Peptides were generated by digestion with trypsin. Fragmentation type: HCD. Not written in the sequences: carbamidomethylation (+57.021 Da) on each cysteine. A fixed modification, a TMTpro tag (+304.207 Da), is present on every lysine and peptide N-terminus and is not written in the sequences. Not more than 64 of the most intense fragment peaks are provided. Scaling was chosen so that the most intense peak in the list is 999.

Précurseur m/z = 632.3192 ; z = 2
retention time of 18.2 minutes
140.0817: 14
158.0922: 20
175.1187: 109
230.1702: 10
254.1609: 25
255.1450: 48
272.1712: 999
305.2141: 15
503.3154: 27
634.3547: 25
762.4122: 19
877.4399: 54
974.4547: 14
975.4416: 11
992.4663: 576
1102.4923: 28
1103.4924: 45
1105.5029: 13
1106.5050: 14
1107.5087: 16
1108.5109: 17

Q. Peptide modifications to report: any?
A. No, nothing to report.

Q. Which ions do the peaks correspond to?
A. 175.1187 y1+; 272.1712 y2+; 503.3154 b2+; 634.3547 b3+; 762.4122 b4+; 877.4399 b5+; 992.4663 b6+; 158.0922 y1-NH3+; 254.1609 y2-H2O+; 255.1450 y2-NH3+; 974.4547 b6-H2O+; 975.4416 b6-NH3+; 305.2141 tag ion

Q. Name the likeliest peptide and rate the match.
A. {"PTMQDDPR": "secure"}